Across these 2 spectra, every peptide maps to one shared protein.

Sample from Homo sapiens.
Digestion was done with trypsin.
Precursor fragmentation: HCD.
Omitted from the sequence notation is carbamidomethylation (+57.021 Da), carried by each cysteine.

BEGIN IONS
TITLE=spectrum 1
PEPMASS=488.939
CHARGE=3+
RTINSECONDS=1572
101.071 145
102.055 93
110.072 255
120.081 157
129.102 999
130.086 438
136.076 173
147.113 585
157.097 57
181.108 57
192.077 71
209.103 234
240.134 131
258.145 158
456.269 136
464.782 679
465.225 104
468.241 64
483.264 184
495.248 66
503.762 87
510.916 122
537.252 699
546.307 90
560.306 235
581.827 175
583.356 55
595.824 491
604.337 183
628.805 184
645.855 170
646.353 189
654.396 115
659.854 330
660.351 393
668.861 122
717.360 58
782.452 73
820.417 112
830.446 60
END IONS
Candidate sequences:
1) HQRDLREALAQK: very high, 99%
Identified fragments:
ion	m/z
y1	147.11
y8++	464.78
b4	537.25
b7++	468.24
b8++	503.76
b9++	560.31
b10++	595.82
b11++	659.85
y1-H2O	129.10
y1-NH3	130.09
y2-NH3	258.15
y8-NH3++	456.27
b8-NH3++	495.25
precursor-NH3+++	483.26
imm. Q	101.07
imm. E	102.06
imm. H	110.07
b11++ M+1	660.35

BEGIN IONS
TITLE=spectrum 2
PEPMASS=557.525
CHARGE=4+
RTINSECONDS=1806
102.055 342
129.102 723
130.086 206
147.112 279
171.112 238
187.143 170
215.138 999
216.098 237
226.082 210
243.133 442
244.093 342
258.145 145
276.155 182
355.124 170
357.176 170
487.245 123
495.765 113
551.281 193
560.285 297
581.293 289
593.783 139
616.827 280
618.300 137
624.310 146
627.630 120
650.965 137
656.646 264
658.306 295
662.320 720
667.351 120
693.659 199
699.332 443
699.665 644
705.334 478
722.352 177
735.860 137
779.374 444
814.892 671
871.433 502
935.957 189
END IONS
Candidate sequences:
1) LENELANKESLHRQCEEK: very high, 99%
Identified fragments:
ion	m/z
y1	147.11
y2	276.16
y9++	593.78
y10++	658.31
y11++	722.35
y12++	779.37
y13++	814.89
y14++	871.43
y14+++	581.29
y15++	935.96
y15+++	624.31
y16+++	662.32
y17+++	705.33
b2	243.13
b3	357.18
y1-H2O	129.10
y1-NH3	130.09
y2-H2O	258.15
a2	215.14
int EN-CO	216.10
int EN-H2O	226.08
int EN	244.09
imm. E	102.06

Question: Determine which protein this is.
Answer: Liprin-alpha-4 (PPFIA4, O75335).

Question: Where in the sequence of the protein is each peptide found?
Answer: HQRDLREALAQK (280-291), LENELANKESLHRQCEEK (322-339).

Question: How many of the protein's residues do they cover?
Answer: 30 of its 1185 residues (3%).